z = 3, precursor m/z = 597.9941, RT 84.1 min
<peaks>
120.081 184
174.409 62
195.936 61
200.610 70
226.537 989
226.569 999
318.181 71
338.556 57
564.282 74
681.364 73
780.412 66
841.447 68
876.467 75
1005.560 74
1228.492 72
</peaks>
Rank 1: IGFIEEVKAQILEM(+15.99)R
Conf.: 0.90
Runners-up: none in contention
Mods: oxidation on M14
Formula: C80H134N20O24S
Monoisotopic mass: 1790.9601 Da
Mass error: +0.2 ppm
Observed mass: 1790.960 Da
Residues the ladder does not order: I1-F3, E5-K8, A9-I11, L12-R15
Annotated peaks: imm. F = 120.081; b3 = 318.181; y4 = 564.282; y11 2+ = 681.364; y7 = 876.467

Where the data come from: The enzyme used for digestion was trypsin. The mass spectrometer was Orbitrap Exploris 480.